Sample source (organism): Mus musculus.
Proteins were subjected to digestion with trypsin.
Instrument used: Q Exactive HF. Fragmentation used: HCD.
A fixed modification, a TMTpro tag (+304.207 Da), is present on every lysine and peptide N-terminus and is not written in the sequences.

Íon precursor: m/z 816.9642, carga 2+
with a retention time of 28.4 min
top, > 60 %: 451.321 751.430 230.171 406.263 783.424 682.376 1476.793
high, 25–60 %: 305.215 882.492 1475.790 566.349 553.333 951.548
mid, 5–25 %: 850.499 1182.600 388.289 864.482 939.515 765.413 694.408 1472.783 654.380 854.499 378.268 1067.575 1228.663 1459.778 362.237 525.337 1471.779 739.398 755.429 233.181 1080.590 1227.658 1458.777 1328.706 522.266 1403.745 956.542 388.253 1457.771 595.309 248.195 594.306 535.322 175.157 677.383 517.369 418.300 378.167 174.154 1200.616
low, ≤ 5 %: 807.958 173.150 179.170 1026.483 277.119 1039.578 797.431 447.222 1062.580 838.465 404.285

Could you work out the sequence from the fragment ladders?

Precursor m/z 816.9642, charge 2+, neutral mass 1631.914 Da.

Beginning at water plus a proton (19.018), read the y ions from the C-terminus:
y1 451.321: +432.303 = K(+304.21)
y2 566.349: +115.028 = D
y3 694.408: +128.059 = Q
y4 751.430: +57.022 = G
y5 850.499: +99.069 = V
y6 951.548: +101.049 = T
y7 1080.590: +129.042 = E
y8 1227.658: +147.068 = F
Last y -> MH+ (whole peptide): 405.26 = T with the terminal +304.21

b ions in order from the N-terminus, measured from a proton (1.007):
b1 406.263: +405.256 = T with the terminal +304.21
b2 553.333: +147.070 = F
b3 682.376: +129.043 = E
b4 783.424: +101.048 = T
b5 882.492: +99.068 = V
b6 939.515: +57.023 = G
b7 1067.575: +128.060 = Q
b8 1182.600: +115.025 = D
Beyond the last b ion, up to the whole peptide (MH+, less water): 432.31 = K(+304.21)

With a calculated mass of 1631.902 Da, TFETVGQDK is the matched peptide.

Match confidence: 99%
Peaks accounted for: 451.32 (y1+), 751.43 (y4+), 406.26 (b1+), 783.42 (b4+), 682.38 (b3+), 305.22 (cleaved tag), 882.49 (b5+), 566.35 (y2+), 553.33 (b2+), 951.55 (y6+), 850.50 (y5+), 1182.60 (b8+), 864.48 (b5-H2O+), 939.52 (b6+), 765.41 (b4-H2O+), 694.41 (y3+), 654.38 (a3+), 854.50 (a5+), 378.27 (a1+), 1067.58 (b7+), 1228.66 (y8+ iso1), 525.34 (a2+), 755.43 (a4+), 1080.59 (y7+), 1227.66 (y8+), 535.32 (b2-H2O+), 677.38 (y3-NH3+), 378.17 (int FET), 807.96 (prec-H2O++), 277.12 (int FE), 1039.58 (a7+), 1062.58 (y7-H2O+)